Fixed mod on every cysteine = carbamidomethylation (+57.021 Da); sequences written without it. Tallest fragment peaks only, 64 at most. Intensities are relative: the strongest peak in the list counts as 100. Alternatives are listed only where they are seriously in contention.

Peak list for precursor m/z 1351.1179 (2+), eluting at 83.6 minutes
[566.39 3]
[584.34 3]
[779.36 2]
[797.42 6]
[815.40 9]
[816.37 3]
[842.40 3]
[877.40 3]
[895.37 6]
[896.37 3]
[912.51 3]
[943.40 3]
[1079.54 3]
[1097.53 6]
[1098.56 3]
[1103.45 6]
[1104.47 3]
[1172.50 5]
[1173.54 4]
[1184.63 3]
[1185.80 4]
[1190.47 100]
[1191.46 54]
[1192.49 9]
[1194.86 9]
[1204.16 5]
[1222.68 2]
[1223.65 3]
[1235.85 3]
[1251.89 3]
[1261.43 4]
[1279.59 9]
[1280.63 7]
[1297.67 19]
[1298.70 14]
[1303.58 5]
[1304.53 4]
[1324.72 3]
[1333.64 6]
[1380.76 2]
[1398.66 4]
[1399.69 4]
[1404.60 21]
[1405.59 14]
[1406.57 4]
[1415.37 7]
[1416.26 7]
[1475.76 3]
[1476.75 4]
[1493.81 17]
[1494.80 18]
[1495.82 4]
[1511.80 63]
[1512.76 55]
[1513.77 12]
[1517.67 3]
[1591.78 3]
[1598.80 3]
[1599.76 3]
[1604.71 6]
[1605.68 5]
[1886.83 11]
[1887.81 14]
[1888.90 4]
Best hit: TQPASVSGSPGQSITISCTGTSSDVGGY, 90%
Chemical formula: C110H177N31O46S | Calculated monoisotopic mass: 2700.2185 Da | Precursor mass error: +1.0 ppm | Share of listed intensity explained: 83% | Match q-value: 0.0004 | Organism: Homo sapiens
Peak annotations:
m/z 566.39: b_6-H2O
m/z 584.34: b_6
m/z 797.42: b_9-H2O
m/z 815.40: b_9
m/z 816.37: b_9 iso1
m/z 842.40: y_9
m/z 895.37: b_10-NH3
m/z 896.37: b_10-NH3 iso1
m/z 912.51: b_10
m/z 943.40: y_10
m/z 1079.54: b_12-H2O
m/z 1097.53: b_12
m/z 1098.56: b_12 iso1
m/z 1103.45: y_11
m/z 1104.47: y_11 iso1
m/z 1172.50: y_12-H2O
m/z 1173.54: y_12-H2O iso1
m/z 1184.63: b_13
m/z 1190.47: y_12
m/z 1191.46: y_12 iso1
m/z 1279.59: b_14-H2O
m/z 1297.67: b_14
m/z 1298.70: b_14 iso1
m/z 1303.58: y_13
m/z 1304.53: y_13 iso1
m/z 1380.76: b_15-H2O
m/z 1398.66: b_15
m/z 1399.69: b_15 iso1
m/z 1404.60: y_14
m/z 1405.59: y_14 iso1
m/z 1493.81: b_16-H2O
m/z 1494.80: b_16-NH3
m/z 1495.82: b_16-NH3 iso1
m/z 1511.80: b_16
m/z 1512.76: b_16 iso1
m/z 1517.67: y_15
m/z 1598.80: b_17
m/z 1599.76: b_17 iso1
m/z 1604.71: y_16
m/z 1605.68: y_16 iso1
m/z 1886.83: y_19
m/z 1887.81: y_19 iso1

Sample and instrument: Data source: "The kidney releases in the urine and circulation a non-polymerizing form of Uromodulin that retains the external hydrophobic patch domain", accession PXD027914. The sample analysed here came from Homo sapiens. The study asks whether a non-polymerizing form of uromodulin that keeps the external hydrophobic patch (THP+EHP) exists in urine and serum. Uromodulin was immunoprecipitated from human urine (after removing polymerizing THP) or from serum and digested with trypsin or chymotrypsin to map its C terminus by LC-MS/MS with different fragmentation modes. Sample conditions: method: Orbitrap Fusion Lumos, chymotrypsin digest, CID. Protease for the digest: chymotrypsin. Ion dissociation was performed by CID. MS2 resolution: low (0.5 m/z tolerance).